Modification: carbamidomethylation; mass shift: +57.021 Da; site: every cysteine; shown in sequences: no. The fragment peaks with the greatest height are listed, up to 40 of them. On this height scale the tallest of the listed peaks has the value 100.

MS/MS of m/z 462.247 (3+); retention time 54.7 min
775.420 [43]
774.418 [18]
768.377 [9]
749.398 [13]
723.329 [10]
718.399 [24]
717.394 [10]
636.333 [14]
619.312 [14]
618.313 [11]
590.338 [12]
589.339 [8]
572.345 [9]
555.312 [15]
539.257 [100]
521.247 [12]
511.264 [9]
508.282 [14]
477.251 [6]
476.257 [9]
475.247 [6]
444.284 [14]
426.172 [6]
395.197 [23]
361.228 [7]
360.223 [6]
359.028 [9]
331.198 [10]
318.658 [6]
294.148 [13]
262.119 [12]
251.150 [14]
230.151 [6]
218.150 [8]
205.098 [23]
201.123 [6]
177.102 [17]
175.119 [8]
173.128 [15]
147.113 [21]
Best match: IHSSGGPLQITM[Oxidation]K, 0.99
PTMs: oxidation on M12 | Explained intensity: 48% | Backbone bonds with an ion: 8 of 12 | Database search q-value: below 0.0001 | Protein: Phosphopantothenate--cysteine ligase (Ppcs, D4A6X7) | Species: Rattus norvegicus | Observed mass: 1383.719 Da | Order not fixed by the main ion series: I1-H2, S3-G6
Peak labels:
147.113  y1
230.151  y2-64
251.150  b2
294.148  y2
318.658  b7^2+
331.198  y3-64
395.197  y3
444.284  y4-64
508.282  y4
511.264  a6
521.247  b6-18
539.257  b6
619.312  y5-17
636.333  y5
749.398  b8

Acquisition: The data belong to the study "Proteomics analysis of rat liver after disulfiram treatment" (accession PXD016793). Species sampled: Rattus norvegicus. The study asks how long-term dietary disulfiram changes the liver proteome in relation to its anti-obesity effects. Male Sprague-Dawley rats were fed standard diet alone or supplemented with a low or high dose of disulfiram for 12 weeks (8 per group). Livers were analysed by label-free proteomics. Sample details: strain: Sprague-Dawley; material: liver; treatment: disulfiram; dose: 100 mg/kg body weight; medium: standard diet; time: 12 weeks. The proteins were cleaved with trypsin. The peptide ions were fragmented by HCD; the mass spectrometer was Q Exactive.